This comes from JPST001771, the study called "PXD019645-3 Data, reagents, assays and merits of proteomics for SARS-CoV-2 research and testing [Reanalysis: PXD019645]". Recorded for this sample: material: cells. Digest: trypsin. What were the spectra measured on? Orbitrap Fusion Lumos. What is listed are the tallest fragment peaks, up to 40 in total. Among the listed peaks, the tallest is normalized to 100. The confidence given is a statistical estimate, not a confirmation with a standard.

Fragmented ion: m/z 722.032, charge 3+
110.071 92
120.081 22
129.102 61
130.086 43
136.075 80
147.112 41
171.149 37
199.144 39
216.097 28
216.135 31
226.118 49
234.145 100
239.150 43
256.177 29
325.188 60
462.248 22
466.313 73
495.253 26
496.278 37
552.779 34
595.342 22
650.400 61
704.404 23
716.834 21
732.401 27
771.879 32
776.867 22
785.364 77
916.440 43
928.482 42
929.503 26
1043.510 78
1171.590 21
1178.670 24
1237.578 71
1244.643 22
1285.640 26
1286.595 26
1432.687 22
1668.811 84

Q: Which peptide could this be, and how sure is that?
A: VRPLPSYDDQNFHVYVSK 99%

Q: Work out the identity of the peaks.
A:
ion	m/z
y2+	234.145
imm H	110.071
b14+	1668.811
imm Y	136.075
b9+	1043.510
b13++	785.364
b4+	466.313
y1-H2O+	129.102
b6+	650.400
y1-NH3+	130.086
b2-NH3+	239.150
b15++	916.440
b8+	928.482
y1+	147.112
y4+	496.278
y9-NH3++	552.779
y2-H2O+	216.135
b2+	256.177
y6+	732.401
b11+	1285.640
b2-NH3++	120.081
b12+	1432.687
y5+	595.342
b13-NH3++	776.867
b10+	1171.590
b12++	716.834